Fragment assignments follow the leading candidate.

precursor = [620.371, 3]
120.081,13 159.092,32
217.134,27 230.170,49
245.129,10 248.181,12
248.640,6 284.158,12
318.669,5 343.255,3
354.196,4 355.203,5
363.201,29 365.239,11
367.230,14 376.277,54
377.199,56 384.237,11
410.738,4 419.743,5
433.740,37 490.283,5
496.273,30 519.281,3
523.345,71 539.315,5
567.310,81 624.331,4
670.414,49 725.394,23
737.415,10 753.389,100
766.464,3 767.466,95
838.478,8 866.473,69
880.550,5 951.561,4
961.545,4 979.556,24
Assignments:
b4 753.39
y4 767.47
b3 567.31
y2 523.35
b5 866.47
b4++ 377.20
y1 376.28
cleaved tag 230.17
y3 670.41
b5++ 433.74
Imm-W 159.09
b2 496.27
PF-CO internal 217.13
b6 979.56
a4 725.39
b1 367.23
Imm-F 120.08
b3++ 284.16
y4++ 384.24
PF internal 245.13
a5 838.48
b2++ 248.64
y5 880.55
a3 539.32
b6++ 490.28
a6 951.56
b6-H2O 961.55
First choice: (+229.16)-HEAWLLLPFFK(+229.16)
Confidence: 99%
Chemical formula: C88[13C]8H141N17[15N]2O18; Calculated mass: 1858.0911 Da; Matched intensity: 90%; Bonds covered: 10 of 10; Source protein: Serine/threonine-protein kinase 16 (Stk16, P57760); Observed mass: 1858.091 Da; Residues the ladder does not order: none

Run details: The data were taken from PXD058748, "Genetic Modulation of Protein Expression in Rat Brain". The sample originates from Rattus norvegicus. Sample conditions: material: whole brain. Proteins were cut into peptides with trypsin. Fragmentation was carried out by HCD, with Orbitrap Fusion as the instrument.